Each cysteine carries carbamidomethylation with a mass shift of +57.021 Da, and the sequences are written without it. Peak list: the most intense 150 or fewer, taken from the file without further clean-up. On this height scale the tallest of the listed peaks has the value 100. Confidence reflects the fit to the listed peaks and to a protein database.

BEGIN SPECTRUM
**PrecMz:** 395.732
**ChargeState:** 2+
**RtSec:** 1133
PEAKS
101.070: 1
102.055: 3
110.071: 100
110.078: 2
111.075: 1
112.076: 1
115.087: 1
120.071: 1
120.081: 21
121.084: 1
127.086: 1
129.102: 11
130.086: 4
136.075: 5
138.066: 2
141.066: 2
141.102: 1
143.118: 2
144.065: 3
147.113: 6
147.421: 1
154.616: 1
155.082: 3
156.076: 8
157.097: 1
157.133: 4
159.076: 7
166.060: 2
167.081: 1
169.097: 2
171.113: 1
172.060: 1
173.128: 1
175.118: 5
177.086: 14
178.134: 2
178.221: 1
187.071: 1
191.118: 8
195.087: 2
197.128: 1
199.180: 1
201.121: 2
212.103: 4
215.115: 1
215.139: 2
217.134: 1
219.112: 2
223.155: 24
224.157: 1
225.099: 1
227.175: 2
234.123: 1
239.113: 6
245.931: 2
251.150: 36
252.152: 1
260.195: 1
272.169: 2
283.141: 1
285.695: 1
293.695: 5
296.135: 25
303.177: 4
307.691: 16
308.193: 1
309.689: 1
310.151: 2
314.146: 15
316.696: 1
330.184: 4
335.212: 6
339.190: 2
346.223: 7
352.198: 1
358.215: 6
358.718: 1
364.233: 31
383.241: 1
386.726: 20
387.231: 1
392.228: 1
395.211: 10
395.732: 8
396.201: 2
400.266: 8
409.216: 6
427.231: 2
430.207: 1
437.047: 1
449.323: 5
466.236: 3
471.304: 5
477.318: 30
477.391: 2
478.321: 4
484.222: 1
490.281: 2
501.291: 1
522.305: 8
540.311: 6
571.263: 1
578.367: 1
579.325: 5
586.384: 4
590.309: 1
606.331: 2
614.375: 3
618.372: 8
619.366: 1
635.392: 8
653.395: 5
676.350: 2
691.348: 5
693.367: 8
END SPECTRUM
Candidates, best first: {"HLIIHTG": 0.60, "HLLIHTG": 0.15, "HIIIHTG": 0.15, "HILIHTG": 0.05}
Precursor neutral mass: 789.449 Da
Peak assignments, taking the likeliest candidate: y2 = 177.09, y3 = 314.15, y4 = 427.23, y5 = 540.31, y6 = 653.40, b2 = 251.15, b3 = 364.23, b4 = 477.32, b5 = 614.38, b5++ = 307.69, b6++ = 358.22, y2-H2O = 159.08, y3-H2O = 296.14, y4-H2O = 409.22, y5-H2O = 522.31, y6-H2O = 635.39, b3-H2O = 346.22, a2 = 223.16, a4 = 449.32, a5 = 586.38, prec-H2O++ = 386.73, prec++ = 395.73, int LI-CO = 199.18, int LI = 227.18, int HT = 239.11, int IHT = 352.20, immonium H = 110.07, immonium H M+1 = 111.08, a2 M+1 = 224.16, b2 M+1 = 252.15, b5++ M+1 = 308.19, b6++ M+1 = 358.72, prec-H2O++ M+1 = 387.23, b4 M+1 = 478.32

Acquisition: The sample: run type: standard; material: synthetic tryptic peptide pool. Mass spectrometer Orbitrap Fusion ETD, fragmentation HCD. No biological sample was used; the peptides were synthesised.